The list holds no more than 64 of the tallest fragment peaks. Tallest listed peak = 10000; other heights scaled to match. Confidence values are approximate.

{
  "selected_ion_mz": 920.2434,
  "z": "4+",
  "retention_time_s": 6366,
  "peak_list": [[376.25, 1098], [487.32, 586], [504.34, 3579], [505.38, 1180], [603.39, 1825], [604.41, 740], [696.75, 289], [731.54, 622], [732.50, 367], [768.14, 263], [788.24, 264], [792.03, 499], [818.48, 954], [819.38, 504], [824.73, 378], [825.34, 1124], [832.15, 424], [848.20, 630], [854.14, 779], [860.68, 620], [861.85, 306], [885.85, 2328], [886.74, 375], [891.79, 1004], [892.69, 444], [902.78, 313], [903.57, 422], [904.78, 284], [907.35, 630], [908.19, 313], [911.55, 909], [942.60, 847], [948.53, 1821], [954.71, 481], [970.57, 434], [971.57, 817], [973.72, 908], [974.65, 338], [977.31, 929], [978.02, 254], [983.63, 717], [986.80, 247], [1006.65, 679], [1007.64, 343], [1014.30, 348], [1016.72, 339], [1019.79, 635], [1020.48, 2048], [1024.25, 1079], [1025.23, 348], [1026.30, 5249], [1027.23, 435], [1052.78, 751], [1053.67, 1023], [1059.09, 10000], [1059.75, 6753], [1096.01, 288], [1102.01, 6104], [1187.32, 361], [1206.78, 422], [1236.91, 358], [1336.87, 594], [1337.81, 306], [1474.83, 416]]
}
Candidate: (+229.16)-RQQHEQLNEAAQGILTGPGDVSLSTSQVQK(+229.16)
Est. probability: 99%
Formula: C150[13C]8H263N45[15N]2O53; Theoretical neutral mass: 3676.9538 Da; Precursor mass error: -2.5 ppm; Bond coverage: 13 of 29; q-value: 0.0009; Species: Homo sapiens; Measured neutral mass: 3676.944 Da
Ions assigned:
y1: 376.25
y2-NH3: 487.32
y2: 504.34
y2 M+1: 505.38
y3: 603.39
y3 M+1: 604.41
y4: 731.54
y5: 818.48
y5 M+1: 819.38
b12^2: 832.15
b13^2: 860.68
b23^3: 891.79
b15^2: 973.72
b26-H2O^3: 977.31
y7: 1006.65
y7 M+1: 1007.64
b16^2: 1024.25
b27^3: 1026.30
b17^2: 1052.78
b28^3: 1059.09
b29^3: 1102.01
b20^2: 1187.32
y9: 1206.78
b21^2: 1236.91
b23^2: 1336.87

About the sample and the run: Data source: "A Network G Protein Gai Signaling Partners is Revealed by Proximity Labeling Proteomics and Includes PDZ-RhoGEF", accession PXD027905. The sample was prepared from Homo sapiens. The digesting enzyme was trypsin. Setup: Orbitrap Fusion, CID. The fragment scans are low resolution (about ±0.5 m/z).